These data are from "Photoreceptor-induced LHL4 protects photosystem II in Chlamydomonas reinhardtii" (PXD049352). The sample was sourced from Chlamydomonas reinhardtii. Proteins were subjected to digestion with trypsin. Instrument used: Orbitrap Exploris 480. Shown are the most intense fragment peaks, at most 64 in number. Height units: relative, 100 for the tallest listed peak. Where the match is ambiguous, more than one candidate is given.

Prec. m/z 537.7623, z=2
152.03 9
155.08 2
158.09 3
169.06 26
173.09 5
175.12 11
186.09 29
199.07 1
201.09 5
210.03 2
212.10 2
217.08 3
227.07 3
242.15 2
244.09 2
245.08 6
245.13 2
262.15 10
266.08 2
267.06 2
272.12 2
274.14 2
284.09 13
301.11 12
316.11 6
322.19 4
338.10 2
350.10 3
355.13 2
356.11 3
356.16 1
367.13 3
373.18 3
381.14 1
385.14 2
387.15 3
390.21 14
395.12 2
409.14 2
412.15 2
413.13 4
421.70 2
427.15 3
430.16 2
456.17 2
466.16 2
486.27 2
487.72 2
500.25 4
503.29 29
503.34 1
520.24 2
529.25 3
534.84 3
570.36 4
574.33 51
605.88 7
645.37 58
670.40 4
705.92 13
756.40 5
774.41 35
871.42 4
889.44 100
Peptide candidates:
* GQDEAALQSR 0.99
Modified residues: none | Formula: C42H71N15O18 | Calculated monoisotopic mass: 1073.5102 Da | Precursor mass error: -0.1 ppm | Intensity explained: 83% | Backbone bonds with an ion: 8 of 9 | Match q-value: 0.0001 | Neutral mass: 1073.510 Da
What each peak is:
- y1, 175.12
- y2, 262.15
- y3, 390.21
- y4, 503.29
- y5, 574.33
- y6, 645.37
- y7, 774.41
- y8, 889.44
- b2, 186.09
- b3, 301.11
- b4, 430.16
- y2-NH3, 245.13
- y3-NH3, 373.18
- y4-NH3, 486.27
- y7-H2O, 756.40
- y8-H2O, 871.42
- y9-H2O++, 500.25
- b2-NH3, 169.06
- b3-NH3, 284.09
- b4-H2O, 412.15
- b4-NH3, 413.13
- a2, 158.09
- parent-NH3++, 529.25
- int EA-CO, 173.09
- int EA, 201.09
- int DE-CO, 217.08
- int DE-H2O, 227.07
- int LQ, 242.15
- int QD, 244.09
- int DE, 245.08
- int EAA, 272.12
- int DEA, 316.11
- int DEAA, 387.15